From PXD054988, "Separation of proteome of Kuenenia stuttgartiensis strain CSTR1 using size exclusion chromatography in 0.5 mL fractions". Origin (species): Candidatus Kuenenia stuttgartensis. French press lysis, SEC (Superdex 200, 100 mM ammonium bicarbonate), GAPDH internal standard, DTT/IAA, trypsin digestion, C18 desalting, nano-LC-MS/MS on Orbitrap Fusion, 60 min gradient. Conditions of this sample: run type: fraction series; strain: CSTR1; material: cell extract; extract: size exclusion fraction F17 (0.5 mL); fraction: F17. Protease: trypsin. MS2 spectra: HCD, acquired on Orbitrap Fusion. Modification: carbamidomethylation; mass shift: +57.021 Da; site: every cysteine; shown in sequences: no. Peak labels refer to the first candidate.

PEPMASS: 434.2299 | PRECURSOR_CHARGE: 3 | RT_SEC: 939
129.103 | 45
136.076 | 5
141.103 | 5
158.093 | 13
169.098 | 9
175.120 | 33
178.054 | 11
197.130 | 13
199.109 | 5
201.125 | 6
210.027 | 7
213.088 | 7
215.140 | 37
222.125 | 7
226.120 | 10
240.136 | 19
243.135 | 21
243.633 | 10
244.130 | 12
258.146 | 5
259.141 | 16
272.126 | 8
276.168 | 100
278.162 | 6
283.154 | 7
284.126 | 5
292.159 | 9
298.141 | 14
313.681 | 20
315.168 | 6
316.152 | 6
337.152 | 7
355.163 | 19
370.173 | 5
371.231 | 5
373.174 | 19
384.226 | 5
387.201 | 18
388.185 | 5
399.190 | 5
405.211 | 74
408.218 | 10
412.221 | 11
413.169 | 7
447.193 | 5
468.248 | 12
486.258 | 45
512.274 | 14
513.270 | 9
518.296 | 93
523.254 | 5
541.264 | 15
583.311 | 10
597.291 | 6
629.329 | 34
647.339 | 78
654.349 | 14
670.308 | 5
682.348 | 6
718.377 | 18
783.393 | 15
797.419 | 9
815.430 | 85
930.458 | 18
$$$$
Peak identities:
  175.120 y1
  276.168 y2
  405.211 y3
  518.296 y4
  647.339 y5
  718.377 y6
  815.430 y7
  408.218 y7^2+
  930.458 y8
  243.135 b2
  371.231 b3
  486.258 b4
  243.633 b4^2+
  583.311 b5
  292.159 b5^2+
  654.349 b6
  783.393 b7
  158.093 y1-NH3
  259.141 y2-NH3
  387.201 y3-H2O
  388.185 y3-NH3
  629.329 y5-H2O
  315.168 y5-H2O^2+
  797.419 y7-H2O
  468.248 b4-H2O
  283.154 b5-H2O^2+
  215.140 a2
  141.103 int PA-CO
  169.098 int PA
  213.088 int DP
  240.136 int EK-H2O
  244.130 int KD
  258.146 int EK
  284.126 int DPA
  298.141 int PAE
  355.163 int EKD-H2O
  373.174 int EKD
  412.221 int KDPA
  413.169 int DPAE
Assignment: LEKDPAELETR
Estimated probability: 99%
Modified residues: none
Molecular formula: C55H93N15O21
Cleavages seen: 9 of 10
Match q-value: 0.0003
Species: Kuenenia stuttgartiensis
Precursor neutral mass: 1299.668 Da
Cleavage: one end was not made by the enzyme